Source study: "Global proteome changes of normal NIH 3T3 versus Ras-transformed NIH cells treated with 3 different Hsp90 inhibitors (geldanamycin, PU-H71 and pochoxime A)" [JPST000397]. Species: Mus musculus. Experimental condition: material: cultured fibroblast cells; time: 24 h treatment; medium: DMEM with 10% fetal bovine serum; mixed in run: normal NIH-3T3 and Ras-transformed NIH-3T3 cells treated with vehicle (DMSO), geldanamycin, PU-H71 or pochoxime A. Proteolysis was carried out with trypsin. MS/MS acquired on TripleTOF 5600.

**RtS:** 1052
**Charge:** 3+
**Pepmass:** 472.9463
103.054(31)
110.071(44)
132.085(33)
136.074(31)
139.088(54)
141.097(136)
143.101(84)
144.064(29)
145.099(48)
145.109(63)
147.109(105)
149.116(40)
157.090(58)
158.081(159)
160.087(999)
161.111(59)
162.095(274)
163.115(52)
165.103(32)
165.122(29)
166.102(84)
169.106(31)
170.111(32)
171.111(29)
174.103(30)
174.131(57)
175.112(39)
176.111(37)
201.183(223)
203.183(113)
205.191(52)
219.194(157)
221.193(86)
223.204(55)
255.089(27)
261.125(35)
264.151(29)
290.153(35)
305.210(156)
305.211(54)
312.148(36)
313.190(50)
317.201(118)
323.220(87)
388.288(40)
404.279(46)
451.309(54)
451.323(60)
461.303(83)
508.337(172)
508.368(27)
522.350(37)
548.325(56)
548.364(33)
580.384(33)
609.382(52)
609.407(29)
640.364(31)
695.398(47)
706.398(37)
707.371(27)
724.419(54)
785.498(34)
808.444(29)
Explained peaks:
ion	m/z
b2	261.125
tag ion	305.211
y1	451.323
y2	508.337
y3	609.382
y4-H2O	706.398
y4	724.419
b4	808.444
Sequence: [Acetyl]-AFK[iTRAQ8plex]DTGK[iTRAQ8plex]
Match confidence: 90%
Theoretical neutral mass: 1415.8234 Da; Backbone bonds with an ion: 5 of 6; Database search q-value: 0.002; From protein: Small ribosomal subunit protein uS10 (Rps20, P60867); Species: Mus musculus; Neutral mass: 1415.817 Da